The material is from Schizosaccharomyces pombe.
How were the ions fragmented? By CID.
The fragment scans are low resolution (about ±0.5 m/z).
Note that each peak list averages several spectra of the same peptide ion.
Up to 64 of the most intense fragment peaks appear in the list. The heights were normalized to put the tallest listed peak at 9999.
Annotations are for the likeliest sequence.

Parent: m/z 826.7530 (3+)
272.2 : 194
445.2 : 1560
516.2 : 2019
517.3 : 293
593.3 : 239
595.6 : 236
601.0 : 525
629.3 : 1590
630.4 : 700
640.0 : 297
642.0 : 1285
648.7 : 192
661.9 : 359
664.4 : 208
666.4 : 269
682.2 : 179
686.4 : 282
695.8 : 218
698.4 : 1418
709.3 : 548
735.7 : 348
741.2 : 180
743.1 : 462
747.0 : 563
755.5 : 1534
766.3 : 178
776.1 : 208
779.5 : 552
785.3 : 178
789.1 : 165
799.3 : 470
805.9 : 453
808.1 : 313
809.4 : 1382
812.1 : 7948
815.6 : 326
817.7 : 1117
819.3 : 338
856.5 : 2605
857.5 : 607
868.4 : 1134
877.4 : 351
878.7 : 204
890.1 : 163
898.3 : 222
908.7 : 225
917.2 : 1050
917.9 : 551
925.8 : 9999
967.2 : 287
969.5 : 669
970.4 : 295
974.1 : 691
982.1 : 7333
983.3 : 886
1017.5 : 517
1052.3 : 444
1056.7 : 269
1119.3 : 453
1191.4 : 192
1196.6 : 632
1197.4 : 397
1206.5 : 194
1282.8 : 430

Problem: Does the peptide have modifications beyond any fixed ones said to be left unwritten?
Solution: Yes, it is modified: cyclised carbamidomethylation on C1.

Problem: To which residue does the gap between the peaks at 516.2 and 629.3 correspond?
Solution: The difference is 113.1, which corresponds to leucine or isoleucine (L/I), residue mass 113.1.

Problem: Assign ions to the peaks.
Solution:
445.2  b4
516.2  b5
517.3  b5 isotope
593.3  y10++
629.3  b6
630.4  b6 isotope
642.0  y11++
755.5  y13++
812.1  y14++
856.5  b8
868.4  y15++
925.8  y16++
969.5  b9
982.1  y17++
1017.5  y18++
1196.6  b11
1197.4  b11 isotope
1282.8  y11

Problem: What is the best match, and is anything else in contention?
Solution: C[Pyro-carbamidomethyl]PFGAINIINLPTNLESEVTHR (very high)